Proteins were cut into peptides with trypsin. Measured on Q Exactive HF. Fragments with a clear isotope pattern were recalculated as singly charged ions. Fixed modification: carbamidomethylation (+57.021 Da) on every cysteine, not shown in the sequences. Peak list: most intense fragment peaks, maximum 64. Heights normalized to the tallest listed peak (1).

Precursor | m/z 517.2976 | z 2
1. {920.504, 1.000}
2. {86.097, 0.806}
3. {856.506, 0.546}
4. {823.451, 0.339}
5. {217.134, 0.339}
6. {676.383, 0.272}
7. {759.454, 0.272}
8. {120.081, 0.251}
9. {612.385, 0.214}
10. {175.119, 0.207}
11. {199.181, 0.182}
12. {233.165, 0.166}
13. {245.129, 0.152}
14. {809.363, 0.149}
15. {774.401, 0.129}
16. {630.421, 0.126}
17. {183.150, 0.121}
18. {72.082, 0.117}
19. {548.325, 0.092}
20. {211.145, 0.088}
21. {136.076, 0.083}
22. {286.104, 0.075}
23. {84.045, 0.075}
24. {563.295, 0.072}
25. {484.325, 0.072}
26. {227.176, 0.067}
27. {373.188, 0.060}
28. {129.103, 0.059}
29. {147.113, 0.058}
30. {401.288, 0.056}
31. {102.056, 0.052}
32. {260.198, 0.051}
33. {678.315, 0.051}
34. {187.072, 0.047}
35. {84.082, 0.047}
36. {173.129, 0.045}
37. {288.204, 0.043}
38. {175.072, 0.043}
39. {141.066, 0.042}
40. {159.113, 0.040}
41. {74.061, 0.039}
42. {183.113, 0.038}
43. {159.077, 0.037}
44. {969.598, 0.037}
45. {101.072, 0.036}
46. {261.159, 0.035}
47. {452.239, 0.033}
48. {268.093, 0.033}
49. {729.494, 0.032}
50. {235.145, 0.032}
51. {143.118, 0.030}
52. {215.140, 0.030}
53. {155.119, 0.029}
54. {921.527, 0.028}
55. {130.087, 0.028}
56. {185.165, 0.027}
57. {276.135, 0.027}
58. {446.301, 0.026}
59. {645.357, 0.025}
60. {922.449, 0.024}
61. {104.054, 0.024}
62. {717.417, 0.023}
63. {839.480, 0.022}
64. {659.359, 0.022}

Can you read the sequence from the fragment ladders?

Given a precursor m/z of 517.2976 and a charge of 2+, the neutral mass equals 1032.581 Da.

Starting from water plus a proton (19.018), the y series reads from the C-terminus:
y1 175.119: +156.101 = R
y2 288.204: +113.085 = L/I
y3 401.288: +113.084 = L/I
y4 548.325: +147.037 = M(+15.99)
y5 676.383: +128.058 = Q
y6 823.451: +147.068 = F
y7 920.504: +97.053 = P
What remains between the final y ion and the whole peptide (MH+)? 113.08 = L/I

Matched peptide: IPFQM[+15.9949]LLR. Calculated mass: 1032.579 Da. The mass differences alone cannot distinguish L from I.

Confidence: very strong
Interpreted peaks:
y1: 175.119
y2: 288.204
y3: 401.288
y4: 548.325
y5: 676.383
y6: 823.451
y7: 920.504
b2: 211.145
y4-64: 484.325
y5-64: 612.385
y5-17: 659.359
y6-64: 759.454
y7-64: 856.506
y7-17^2: 452.239
a2: 183.150
int LL-28: 199.181
int PF-28: 217.134
int LL: 227.176
int PF: 245.129
int FQ: 276.135
int PFQ: 373.188
imm Q-17: 84.045
imm L/I: 86.097
imm Q: 101.072
imm M: 104.054
imm F: 120.081